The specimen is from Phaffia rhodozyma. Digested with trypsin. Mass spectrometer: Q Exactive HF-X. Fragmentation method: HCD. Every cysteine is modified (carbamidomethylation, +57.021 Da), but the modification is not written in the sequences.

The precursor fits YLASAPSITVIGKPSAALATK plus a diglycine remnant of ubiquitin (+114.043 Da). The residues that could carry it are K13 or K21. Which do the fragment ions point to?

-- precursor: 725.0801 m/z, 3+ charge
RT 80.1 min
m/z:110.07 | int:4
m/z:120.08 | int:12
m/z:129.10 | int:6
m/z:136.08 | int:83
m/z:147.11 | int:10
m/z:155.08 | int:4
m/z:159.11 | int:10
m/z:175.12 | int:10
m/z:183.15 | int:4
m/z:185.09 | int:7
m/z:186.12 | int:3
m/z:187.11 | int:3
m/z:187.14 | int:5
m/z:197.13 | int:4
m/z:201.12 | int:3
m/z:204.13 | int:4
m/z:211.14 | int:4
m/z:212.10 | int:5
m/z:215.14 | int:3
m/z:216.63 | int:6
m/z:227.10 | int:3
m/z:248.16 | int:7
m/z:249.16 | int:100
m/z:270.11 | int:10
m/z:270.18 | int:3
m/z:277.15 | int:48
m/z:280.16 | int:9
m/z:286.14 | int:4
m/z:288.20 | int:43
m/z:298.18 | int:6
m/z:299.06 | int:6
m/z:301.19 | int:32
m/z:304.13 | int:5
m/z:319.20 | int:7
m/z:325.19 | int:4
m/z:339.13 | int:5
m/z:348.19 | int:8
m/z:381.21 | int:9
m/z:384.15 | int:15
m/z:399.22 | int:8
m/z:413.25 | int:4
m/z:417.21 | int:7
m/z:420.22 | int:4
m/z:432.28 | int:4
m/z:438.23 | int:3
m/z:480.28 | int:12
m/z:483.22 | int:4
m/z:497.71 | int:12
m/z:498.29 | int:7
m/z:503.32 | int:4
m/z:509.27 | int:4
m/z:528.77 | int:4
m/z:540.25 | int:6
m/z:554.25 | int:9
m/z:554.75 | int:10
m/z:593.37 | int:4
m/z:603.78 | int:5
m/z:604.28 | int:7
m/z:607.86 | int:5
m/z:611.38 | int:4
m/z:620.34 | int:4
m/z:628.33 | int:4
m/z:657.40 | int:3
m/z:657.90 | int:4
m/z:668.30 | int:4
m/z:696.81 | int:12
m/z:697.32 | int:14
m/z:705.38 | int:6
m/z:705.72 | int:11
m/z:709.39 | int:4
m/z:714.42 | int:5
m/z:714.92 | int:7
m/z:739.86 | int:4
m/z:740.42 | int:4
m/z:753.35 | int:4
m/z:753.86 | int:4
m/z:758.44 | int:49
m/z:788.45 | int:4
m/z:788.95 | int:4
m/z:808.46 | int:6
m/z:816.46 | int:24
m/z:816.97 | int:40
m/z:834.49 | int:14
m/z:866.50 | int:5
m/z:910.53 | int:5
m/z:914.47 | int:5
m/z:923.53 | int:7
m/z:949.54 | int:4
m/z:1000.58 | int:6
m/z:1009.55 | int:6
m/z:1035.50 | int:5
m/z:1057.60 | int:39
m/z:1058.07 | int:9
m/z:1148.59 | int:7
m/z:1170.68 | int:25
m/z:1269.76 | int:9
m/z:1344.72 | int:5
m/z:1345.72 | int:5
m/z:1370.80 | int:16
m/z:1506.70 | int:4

On the basis of y1 at 147.11, y3 at 319.20 and y8 at 758.44, the site that fits is K13, not K21. The site is K13, that is, YLASAPSITVIGK(gg)PSAALATK.

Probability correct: 0.99
Annotation: y1-H2O (129.10) | immonium Y (136.08) | y1 (147.11) | internal-PS (185.09) | internal-IT-CO (187.14) | internal-IT-H2O (197.13) | internal-SI (201.12) | internal-IT (215.14) | y2 (248.16) | a2 (249.16) | internal-VIG (270.18) | b2 (277.15) | internal-PSI-H2O (280.16) | internal-PSI (298.18) | y3-H2O (301.19) | y3 (319.20) | b3 (348.19) | internal-PSIT (399.22) | internal-IGK(gg) (413.25) | b4-H2O (417.21) | y4 (432.28) | internal-PSITV (498.29) | y5 (503.32) | internal-PSITVI (611.38) | y8-H2O (740.42) | y8 (758.44) | y16 2+ (834.49) | y9 (1000.58) | y10 (1057.60) | y11 (1170.68) | y12 (1269.76) | y13 (1370.80)